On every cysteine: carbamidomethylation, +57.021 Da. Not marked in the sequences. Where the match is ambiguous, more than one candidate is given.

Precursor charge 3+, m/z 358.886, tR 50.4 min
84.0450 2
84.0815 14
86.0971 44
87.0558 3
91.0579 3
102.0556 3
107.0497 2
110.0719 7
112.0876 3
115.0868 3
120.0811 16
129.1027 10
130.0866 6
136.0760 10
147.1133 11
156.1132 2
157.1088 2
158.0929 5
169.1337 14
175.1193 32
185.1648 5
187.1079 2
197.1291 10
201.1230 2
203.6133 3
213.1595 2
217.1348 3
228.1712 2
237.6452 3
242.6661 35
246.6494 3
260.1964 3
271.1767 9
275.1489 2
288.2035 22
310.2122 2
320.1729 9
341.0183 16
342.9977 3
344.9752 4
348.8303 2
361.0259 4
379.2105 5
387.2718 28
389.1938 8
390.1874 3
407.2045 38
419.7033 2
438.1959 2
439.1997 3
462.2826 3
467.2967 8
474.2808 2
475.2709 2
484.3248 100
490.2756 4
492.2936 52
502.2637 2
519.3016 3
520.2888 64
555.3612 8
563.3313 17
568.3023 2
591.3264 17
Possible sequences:
1. RYSIAPVLR: 0.99
Chemical formula: C49H83N15O12 | Calculated monoisotopic mass: 1073.6346 Da | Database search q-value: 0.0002 | Taxon: Segatella baroniae | Neutral mass: 1073.636 Da | Residues the ladder does not order: R1-Y2
Peak assignments: 175.12 = y1, 288.20 = y2, 387.27 = y3, 484.32 = y4, 242.67 = y4++, 555.36 = y5, 320.17 = b2, 407.20 = b3, 520.29 = b4, 591.33 = b5, 157.11 = y1-H2O, 158.09 = y1-NH3, 271.18 = y2-NH3, 467.30 = y4-NH3, 389.19 = b3-H2O, 379.21 = a3, 492.29 = a4, 563.33 = a5, 169.13 = int(PV-CO), 185.16 = int(VL-CO), 197.13 = int(PV), 201.12 = int(SI), 213.16 = int(VL), 310.21 = int(PVL), 86.10 = imm L/I, 112.09 = imm R-NH3, 136.08 = imm Y

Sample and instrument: Organism of origin: Segatella baroniae B14. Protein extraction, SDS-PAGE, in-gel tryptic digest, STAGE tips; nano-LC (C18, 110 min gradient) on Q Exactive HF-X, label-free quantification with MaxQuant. The sample: strain: B14; material: cells; medium: M2-B. Protease used: trypsin. Fragmentation method: HCD.